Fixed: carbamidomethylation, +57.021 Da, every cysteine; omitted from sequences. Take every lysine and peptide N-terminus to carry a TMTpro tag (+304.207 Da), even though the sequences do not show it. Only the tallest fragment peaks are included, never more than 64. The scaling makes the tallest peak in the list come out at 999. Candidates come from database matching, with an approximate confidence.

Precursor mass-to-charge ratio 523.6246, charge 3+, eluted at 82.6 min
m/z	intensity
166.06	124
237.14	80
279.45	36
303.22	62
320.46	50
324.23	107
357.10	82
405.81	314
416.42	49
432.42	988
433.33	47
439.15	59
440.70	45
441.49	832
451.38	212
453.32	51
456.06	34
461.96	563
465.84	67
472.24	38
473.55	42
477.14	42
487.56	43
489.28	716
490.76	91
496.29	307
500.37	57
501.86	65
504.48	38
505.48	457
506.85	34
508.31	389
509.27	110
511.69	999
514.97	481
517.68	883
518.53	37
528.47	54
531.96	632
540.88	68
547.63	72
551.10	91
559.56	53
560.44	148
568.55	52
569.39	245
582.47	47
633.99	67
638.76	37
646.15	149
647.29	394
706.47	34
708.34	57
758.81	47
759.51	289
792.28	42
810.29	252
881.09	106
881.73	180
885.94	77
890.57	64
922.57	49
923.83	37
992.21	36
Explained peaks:
- y2, 303.22
- y3, 432.42
- y4, 489.28
- y6, 647.29
- y6^2, 324.23
- y7, 810.29
- y7^2, 405.81
- b4, 759.51
- b5, 922.57
- b5^2, 461.96
- b6^2, 505.48
- b7^2, 540.88
- b8^2, 569.39
- b9^2, 633.99
- y4-17, 472.24
- b6-18^2, 496.29
- b7-18^2, 531.96
- y5 or b8-18^2, 560.44
- parent-18^3, 517.68
- y3 13C, 433.33
Candidate: LLDLYSAGEQR
How sure: 0.99
Modifications: only the fixed ones
Monoisotopic mass: 1567.8531 Da
Precursor error: -0.7 ppm
Explained intensity: 55%
Protein: Matrix remodeling-associated protein 8 (MXRA8, Q9BRK3)
Residues: 88-98
Organism: Homo sapiens
Stretches of unproven order: L1-L4, Q10-R11

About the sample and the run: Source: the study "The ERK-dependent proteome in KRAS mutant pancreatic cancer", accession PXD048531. This sample is of Homo sapiens origin. The sample: material: cultured cells; health: pancreatic ductal adenocarcinoma (KRAS mutant); extract: total peptides (global proteome); multiplexed conditions: SCH772984 1 uM vs vehicle (DMSO), 1 h and 24 h; fraction: 8. enzyme=trypsin. The instrument in this experiment was Orbitrap Fusion Lumos; ions were fragmented by CID. Fragment masses are of low resolution, good to about 0.5 m/z.